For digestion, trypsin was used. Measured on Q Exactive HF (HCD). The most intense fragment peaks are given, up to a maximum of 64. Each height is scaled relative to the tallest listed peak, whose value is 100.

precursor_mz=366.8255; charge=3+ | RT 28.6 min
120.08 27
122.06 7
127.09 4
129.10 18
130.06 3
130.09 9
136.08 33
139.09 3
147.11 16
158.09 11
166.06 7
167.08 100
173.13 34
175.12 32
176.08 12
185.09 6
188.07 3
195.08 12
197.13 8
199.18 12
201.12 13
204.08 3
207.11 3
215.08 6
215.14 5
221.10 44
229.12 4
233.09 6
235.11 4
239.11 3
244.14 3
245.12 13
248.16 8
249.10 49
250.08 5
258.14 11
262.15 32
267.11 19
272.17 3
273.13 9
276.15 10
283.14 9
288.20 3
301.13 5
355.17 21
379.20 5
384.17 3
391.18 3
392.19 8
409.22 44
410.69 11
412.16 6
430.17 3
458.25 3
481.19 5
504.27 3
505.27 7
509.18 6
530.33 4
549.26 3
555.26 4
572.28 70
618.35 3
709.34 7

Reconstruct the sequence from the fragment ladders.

Since the precursor at m/z 366.8255 has charge 3+, its neutral mass is 1097.455 Da.

y ladder as read from the C-terminus, with water plus a proton (19.018) as the base:
y1 175.12: +156.10 = R
y2 262.15: +87.03 = S
y3 409.22: +147.07 = F
y4 572.28: +163.06 = Y
y5 709.34: +137.06 = H
Spacing between the final y ion and MH+: 389.12 = an unassigned stretch

Partial sequence: <gap 389.12>HYFSR.

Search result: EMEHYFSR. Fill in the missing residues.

EME weighs 389.126, for the gap of 389.12.
Peptide mass: 1097.460 Da (calculated).

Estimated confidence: 99%
Fragment ions: 175.12 y1+ +R | 262.15 y2+ +S | 409.22 y3+ +F | 572.28 y4+ +Y | 709.34 y5+ +H | 355.17 y5++ | 158.09 y1-NH3+ | 244.14 y2-H2O+ | 245.12 y2-NH3+ | 555.26 y4-NH3+ | 410.69 y6-H2O++ | 509.18 b4-H2O+ | 233.09 a2+ | 412.16 internal EHY-H2O | 430.17 internal EHY | 120.08 imm(F) | 136.08 imm(Y)